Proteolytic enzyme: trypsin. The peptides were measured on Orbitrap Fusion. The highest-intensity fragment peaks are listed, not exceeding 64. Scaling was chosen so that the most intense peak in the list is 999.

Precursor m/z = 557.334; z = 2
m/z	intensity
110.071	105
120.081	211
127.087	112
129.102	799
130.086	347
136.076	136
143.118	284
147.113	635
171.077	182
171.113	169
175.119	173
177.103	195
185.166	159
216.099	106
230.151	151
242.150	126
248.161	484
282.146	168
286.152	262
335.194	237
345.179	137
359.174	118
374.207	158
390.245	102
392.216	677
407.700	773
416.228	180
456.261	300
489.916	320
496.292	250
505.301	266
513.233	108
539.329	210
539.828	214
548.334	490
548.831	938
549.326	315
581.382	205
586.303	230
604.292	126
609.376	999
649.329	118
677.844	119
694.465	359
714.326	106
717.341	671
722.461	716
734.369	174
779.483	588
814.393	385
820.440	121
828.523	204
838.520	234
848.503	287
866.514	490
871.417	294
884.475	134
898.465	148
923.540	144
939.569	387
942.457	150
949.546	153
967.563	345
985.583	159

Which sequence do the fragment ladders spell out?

Precursor at m/z 557.334 and 2+, hence neutral mass 1112.653 Da.

y ladder (C-terminus first), start = water + proton (19.018):
y1 147.113: +128.095 = K
y2 248.161: +101.048 = T
y3 335.194: +87.033 = S
y4 392.216: +57.022 = G
y5 505.301: +113.085 = L/I
y ion 828.523: +323.222 = a gap, not read here
Difference between MH+ and the last y ion: 285.14 = a gap consistent with E + R, or V + W

b series (read from the N-terminus; start 1.007, a proton):
b2 286.152: +285.145 = a gap consistent with E + R, or V + W
b4 496.292: +210.140 = a gap consistent with L/I + P
b5 609.376: +113.084 = L/I
b6 722.461: +113.085 = L/I
b7 779.483: +57.022 = G
b8 866.514: +87.031 = S
b9 967.563: +101.049 = T
Last b ion to whole peptide (MH+, less water): 128.09 = K

Reading, N- to C-terminus: {285.145}{210.140}LLGSTK (unresolved stretches are given as masses). Mass does not tell L from I, so L stands for either.

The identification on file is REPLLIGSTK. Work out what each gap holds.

285.145 = RE (calculated 285.144)
210.140 = PL (calculated 210.137)
The peptide's calculated mass is 1112.655 Da.

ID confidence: 99%
Peaks accounted for: y1 at 147.113 | y2 at 248.161 | y3 at 335.194 | y4 at 392.216 | y5 at 505.301 | y8 at 828.523 | b2 at 286.152 | b4 at 496.292 | b5 at 609.376 | b6 at 722.461 | b7 at 779.483 | b7++ at 390.245 | b8 at 866.514 | b9 at 967.563 | y1-H2O at 129.102 | y1-NH3 at 130.086 | y2-H2O at 230.151 | y4-H2O at 374.207 | b8-H2O at 848.503 | b9-H2O at 949.546 | a5 at 581.382 | a6 at 694.465 | a8 at 838.520 | a9 at 939.569 | p-H2O++ at 548.334 | int. IG-CO at 143.118 | int. IG at 171.113